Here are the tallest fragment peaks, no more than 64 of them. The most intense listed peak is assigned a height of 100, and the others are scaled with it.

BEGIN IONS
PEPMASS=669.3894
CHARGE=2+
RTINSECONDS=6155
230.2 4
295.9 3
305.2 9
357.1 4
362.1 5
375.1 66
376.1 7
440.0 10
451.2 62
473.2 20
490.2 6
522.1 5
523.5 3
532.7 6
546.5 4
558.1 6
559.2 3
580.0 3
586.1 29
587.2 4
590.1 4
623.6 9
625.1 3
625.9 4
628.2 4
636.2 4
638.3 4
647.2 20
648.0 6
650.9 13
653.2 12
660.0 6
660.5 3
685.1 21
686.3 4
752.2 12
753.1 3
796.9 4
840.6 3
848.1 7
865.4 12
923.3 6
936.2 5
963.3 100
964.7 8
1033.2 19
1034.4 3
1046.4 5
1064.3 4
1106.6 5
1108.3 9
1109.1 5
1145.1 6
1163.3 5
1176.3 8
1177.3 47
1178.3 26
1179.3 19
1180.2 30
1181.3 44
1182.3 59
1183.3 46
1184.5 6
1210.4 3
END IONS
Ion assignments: [(375.1, "y3 +TVR"), (490.2, "y4 +D"), (653.2, "y5 +Y"), (752.2, "y6 +V"), (865.4, "y7 +I"), (473.2, "b2 +[TMTpro]-PA"), (586.1, "b3 +I"), (963.3, "b6 +VYD"), (1064.3, "b7 +T"), (357.1, "y3-H2O"), (1046.4, "b7-H2O"), (376.1, "y3 isotope"), (587.2, "b3 isotope"), (753.1, "y6 isotope")]
ID: [TMTpro]-PAIVYDTVR [secure]
Chemical formula: C55[13C]7H101N13[15N]2O17 | Precursor error: -2.5 ppm | Intensity explained: 32% | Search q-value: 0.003 | Residues whose order the peaks leave open: P1-A2, V8-R9

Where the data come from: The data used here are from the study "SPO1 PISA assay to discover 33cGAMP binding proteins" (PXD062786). Sample organism: Bacillus phage SPO1. Sample details: material: phage-infected cell lysate; extract: soluble protein after heat treatment (PISA); multiplexed conditions: buffer control, 3′3′-cGAMP 200 µM, 3′3′-cGG 200 µM; heat gradient 48–58 °C. Proteins were subjected to digestion with trypsin. Instrument = Orbitrap Eclipse; fragmentation = CID. The fragment scans are low resolution (about ±0.5 m/z).